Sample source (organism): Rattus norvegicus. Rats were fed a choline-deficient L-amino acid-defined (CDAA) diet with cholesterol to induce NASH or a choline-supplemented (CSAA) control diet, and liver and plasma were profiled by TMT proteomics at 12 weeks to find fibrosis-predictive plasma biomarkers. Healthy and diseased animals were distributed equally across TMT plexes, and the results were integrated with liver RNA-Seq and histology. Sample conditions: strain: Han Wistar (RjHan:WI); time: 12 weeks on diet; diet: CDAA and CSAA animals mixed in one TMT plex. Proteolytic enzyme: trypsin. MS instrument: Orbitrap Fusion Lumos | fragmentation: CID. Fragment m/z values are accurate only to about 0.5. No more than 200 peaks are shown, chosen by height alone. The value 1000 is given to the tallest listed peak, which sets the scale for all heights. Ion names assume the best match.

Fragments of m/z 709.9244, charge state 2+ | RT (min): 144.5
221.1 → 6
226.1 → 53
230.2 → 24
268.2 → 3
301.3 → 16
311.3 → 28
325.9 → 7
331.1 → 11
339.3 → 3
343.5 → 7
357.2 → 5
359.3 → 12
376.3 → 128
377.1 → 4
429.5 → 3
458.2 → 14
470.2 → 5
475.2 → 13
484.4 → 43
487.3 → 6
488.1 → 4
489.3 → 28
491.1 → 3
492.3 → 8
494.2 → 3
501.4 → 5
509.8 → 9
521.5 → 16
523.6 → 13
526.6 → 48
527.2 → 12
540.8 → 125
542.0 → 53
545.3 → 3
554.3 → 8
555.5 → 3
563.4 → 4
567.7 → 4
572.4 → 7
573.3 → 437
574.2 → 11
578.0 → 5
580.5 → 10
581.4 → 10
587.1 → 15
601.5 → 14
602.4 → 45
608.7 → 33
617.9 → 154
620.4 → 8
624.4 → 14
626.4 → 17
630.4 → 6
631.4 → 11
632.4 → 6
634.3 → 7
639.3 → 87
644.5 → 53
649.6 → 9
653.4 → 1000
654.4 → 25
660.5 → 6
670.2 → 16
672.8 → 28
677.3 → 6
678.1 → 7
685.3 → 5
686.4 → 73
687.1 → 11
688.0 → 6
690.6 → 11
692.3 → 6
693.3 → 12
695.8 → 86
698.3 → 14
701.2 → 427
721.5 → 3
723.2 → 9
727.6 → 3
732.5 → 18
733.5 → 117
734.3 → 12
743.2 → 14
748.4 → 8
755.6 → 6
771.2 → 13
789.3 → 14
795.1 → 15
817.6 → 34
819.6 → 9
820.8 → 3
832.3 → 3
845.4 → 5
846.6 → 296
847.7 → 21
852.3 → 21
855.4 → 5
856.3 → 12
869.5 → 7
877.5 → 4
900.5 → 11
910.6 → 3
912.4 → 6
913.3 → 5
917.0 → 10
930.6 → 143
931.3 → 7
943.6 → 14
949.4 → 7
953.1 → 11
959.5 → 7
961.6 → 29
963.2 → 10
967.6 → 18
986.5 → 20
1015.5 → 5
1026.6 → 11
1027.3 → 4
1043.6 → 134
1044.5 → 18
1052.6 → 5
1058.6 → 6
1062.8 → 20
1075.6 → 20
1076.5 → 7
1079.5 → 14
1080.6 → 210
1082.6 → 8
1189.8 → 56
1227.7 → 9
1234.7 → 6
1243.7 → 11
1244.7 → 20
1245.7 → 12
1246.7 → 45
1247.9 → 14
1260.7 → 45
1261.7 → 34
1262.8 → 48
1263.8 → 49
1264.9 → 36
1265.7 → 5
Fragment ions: 573.3 is b3; 701.2 is parent-H2O^2; 846.6 is y5; 930.6 is b6; 1043.6 is b7; 376.3 is y1; 733.5 is y4; 686.4 is b4; 602.4 is y3; 961.6 is y6; 489.3 is y2; 847.7 is y5 isotope; 1044.5 is b7 isotope; 574.2 is b3 isotope; 377.1 is y1 isotope
Possible identities:
1) [TMT6plex]-NNDIMLIK[TMT6plex] (confidence 0.99)
Chemical formula: C57[13C]8H113N13[15N]2O17S
Monoisotopic mass: 1417.8369 Da
Intensity explained: 36%
Cleavages seen: 6 of 7
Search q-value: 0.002
Neutral mass: 1417.834 Da
Peptide ends: one end was not made by the enzyme
Order not shown by the fragments: N1-N2